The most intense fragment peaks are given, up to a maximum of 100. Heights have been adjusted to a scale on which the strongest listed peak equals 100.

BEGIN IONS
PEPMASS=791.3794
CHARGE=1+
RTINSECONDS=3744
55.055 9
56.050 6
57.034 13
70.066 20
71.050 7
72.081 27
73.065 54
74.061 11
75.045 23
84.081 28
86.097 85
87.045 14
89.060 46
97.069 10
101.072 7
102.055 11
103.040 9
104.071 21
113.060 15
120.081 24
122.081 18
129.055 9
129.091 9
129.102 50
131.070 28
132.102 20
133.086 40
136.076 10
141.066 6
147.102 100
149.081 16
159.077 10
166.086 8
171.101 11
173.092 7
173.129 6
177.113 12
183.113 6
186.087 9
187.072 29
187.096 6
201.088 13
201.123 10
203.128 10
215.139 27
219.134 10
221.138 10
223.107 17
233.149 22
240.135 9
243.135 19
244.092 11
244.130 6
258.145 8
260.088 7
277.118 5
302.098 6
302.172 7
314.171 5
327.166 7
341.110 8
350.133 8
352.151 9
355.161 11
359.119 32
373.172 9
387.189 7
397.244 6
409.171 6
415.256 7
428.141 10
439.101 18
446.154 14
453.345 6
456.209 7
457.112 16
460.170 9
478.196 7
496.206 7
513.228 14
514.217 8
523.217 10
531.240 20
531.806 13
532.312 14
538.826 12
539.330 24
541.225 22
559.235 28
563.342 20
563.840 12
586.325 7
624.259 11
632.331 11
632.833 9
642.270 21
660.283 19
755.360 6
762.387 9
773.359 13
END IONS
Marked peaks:
132.102	y1 +L
233.149	y2 +T
187.072	b2 +GE
244.092	b3 +G
359.119	b4 +D
446.154	b5 +S
559.235	b6 +L
660.283	b7 +T
215.139	y2-H2O
415.256	y4-H2O
341.110	b4-H2O
428.141	b5-H2O
541.225	b6-H2O
642.270	b7-H2O
159.077	a2
531.240	a6
773.359	parent-H2O
260.088	int(GDS)
302.098	int(EGD)
302.172	int(SLT)
373.172	int(GDSL)
74.061	immonium T
86.097	immonium L/I
102.055	immonium E
Proposed peptides:
* GEGDSLTL, 90%
* DAGDLSTI, 5%
More than one sequence is compatible with the scan.
Mods: none; Chemical formula: C32H54N8O15; Calculated monoisotopic mass: 790.3709 Da; Precursor error: +1.6 ppm; Explained intensity: 29%; Bonds covered: 6 of 7; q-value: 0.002; Measured neutral mass: 790.372 Da; Residues the ladder does not order: G1-E2

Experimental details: Organism: Homo sapiens. HLA class I peptides immunopurified from 1x10^9 cells with W6/32 antibody, eluted with 1% TFA, 5 kDa filtered; Reprosil C18-Aqua capillary column, 180 min 7-40% acetonitrile gradient, Q Exactive Plus data-dependent MS/MS. Conditions of this sample: strain: HMy2.C1R transfected with HLA-B*40:02; material: B lymphoblastoid cells; extract: HLA class I-bound peptides (W6/32 immunoaffinity, acid elution). Sample preparation did not include digestion with a protease. Acquired with HCD fragmentation.